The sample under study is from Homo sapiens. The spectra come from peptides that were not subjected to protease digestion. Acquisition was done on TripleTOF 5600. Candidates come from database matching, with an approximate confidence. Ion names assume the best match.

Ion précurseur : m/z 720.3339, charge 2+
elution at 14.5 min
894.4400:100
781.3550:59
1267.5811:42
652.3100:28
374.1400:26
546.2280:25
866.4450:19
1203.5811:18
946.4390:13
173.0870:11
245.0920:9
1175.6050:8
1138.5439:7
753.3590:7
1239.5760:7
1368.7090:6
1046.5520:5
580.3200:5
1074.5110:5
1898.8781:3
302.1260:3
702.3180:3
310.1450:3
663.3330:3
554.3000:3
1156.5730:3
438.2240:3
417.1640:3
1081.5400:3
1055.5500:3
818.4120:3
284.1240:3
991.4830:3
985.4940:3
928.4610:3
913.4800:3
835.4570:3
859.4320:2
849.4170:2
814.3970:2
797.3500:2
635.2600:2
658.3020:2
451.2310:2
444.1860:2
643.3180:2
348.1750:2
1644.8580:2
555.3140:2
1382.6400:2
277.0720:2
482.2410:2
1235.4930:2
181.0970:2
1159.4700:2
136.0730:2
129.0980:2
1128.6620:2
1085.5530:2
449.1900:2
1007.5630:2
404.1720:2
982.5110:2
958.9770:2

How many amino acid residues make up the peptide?
It contains 13 residues.

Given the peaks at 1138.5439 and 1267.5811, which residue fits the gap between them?
The gap amounts to 129.0372; the matching residue is glutamate (E) at residue mass 129.0426.

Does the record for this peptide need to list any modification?
Yes. The peptide carries the following: cyclisation to pyroglutamate on the N-terminus and oxidation on M10.

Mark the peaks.
173.0870 (y2) | 449.1900 (y4) | 546.2280 (y5) | 652.3100 (b6) | 781.3550 (b7) | 894.4400 (b8) | 991.4830 (b9) | 1138.5439 (b10) | 1267.5811 (b11) | 284.1240 (y3-18) | 348.1750 (b3-17) | 1203.5811 (b11-64) | 181.0970 (a2) | 753.3590 (a7) | 866.4450 (a8) | 1239.5760 (a11) | 374.1400 (internal-PM(+15.99)E) | 417.1640 (internal-TADE)

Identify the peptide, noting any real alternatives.
(-17.03)-QPRTADEIPM(+15.99)EPG, very high

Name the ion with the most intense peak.
Ion: b8. m/z: 894.4400. Corresponds to the first 8 residues (QPRTADEI), charge 1+.

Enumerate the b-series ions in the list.
b6, b7, b8, b9, b10 and b11.

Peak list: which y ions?
y2, y4 and y5.